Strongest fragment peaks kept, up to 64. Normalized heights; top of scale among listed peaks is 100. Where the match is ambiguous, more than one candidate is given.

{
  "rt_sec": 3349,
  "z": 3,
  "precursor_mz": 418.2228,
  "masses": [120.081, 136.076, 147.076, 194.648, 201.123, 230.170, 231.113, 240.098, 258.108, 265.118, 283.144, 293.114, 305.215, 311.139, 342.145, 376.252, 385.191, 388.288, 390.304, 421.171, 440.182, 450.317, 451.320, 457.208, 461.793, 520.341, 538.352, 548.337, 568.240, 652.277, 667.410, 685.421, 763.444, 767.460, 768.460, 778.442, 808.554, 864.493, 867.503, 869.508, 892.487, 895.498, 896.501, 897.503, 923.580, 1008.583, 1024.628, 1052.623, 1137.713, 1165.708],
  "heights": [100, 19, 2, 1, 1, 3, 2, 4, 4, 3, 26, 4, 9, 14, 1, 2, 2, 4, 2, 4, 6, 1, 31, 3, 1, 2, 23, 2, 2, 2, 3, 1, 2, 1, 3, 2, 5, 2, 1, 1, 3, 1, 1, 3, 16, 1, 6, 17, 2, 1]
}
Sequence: FYEQFSK[TMTpro] (firm)
Mods: a TMTpro tag on K7
Monoisotopic mass: 1251.6460 Da
Precursor mass error: +0.4 ppm
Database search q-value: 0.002
Neutral mass: 1251.647 Da
Residues the ladder does not order: F1-Y2
Ion assignments:
451.320  y1
538.352  y2
685.421  y3
311.139  b2
440.182  b3
568.240  b4
520.341  y2-H2O
667.410  y3-H2O
283.144  a2
240.098  EQ-H2O internal
258.108  EQ internal
265.118  YE-CO internal
293.114  YE internal
421.171  YEQ internal
120.081  immonium F
136.076  immonium Y
305.215  cleaved tag

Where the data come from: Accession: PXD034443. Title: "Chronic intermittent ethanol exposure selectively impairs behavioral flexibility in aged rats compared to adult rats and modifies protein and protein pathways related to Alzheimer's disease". The sample under study is from Rattus norvegicus. Sample details: material: hippocampus; time: young adult (8 weeks old at start); tmt mix: ethanol gavage and water gavage rats; fraction: 1. Proteins were subjected to digestion with trypsin. The peptides were measured on Q Exactive HF.